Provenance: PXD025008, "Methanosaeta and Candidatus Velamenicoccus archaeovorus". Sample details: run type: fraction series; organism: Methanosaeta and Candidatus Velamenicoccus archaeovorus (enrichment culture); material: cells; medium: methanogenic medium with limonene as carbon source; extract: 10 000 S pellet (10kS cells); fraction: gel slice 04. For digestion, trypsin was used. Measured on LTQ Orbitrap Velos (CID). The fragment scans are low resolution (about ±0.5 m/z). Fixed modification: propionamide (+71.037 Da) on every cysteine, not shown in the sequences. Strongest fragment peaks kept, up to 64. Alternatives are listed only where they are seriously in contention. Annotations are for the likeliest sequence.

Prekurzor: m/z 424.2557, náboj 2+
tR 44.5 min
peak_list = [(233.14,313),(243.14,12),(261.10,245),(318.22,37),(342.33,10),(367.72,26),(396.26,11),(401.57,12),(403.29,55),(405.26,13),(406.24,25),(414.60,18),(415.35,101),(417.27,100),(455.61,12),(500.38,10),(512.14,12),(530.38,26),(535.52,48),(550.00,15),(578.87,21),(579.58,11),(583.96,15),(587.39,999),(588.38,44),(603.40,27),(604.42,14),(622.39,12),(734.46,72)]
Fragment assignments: 417.27 (y4), 530.38 (y5), 587.39 (y6), 734.46 (y7), 367.72 (y7^2+), 261.10 (b2), 318.22 (b3), 233.14 (a2), 403.29 (a4), 415.35 (parent-H2O^2+), 588.38 (y6 iso1)
Best candidate: LFGIGNVK
Reliability: confident
Modifications: none
Formula: C40H66N10O10
Intensity explained: 87%
Observed mass: 846.497 Da